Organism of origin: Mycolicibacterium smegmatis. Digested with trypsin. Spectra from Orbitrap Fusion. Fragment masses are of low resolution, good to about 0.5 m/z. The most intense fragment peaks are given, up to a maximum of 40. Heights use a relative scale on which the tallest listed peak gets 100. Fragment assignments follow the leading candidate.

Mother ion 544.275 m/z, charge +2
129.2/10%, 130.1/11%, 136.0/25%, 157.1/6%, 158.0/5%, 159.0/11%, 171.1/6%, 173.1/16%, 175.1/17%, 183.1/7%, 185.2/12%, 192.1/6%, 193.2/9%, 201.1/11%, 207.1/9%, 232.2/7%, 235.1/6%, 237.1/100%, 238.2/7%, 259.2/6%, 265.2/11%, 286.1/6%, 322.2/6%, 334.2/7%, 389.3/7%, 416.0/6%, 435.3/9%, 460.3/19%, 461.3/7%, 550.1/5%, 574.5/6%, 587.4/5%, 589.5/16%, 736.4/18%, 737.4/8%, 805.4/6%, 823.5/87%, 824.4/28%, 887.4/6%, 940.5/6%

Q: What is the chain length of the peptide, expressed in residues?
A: The peptide has 9 residues.

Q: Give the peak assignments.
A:
136.0,immonium Y
157.1,y1-H2O
175.1,y1
237.1,a2
259.2,y2-NH3
265.2,b2
334.2,b3-H2O
389.3,y3
460.3,y4
461.3,y4 iso1
589.5,y5
736.4,y6
737.4,y6 iso1
805.4,y7-H2O
823.5,y7
824.4,y7 iso1

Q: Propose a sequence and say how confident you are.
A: TYSFEAITR (prob. 99%)

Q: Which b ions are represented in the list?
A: b2.

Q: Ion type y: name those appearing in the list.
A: y1, y3, y4, y5, y6 and y7.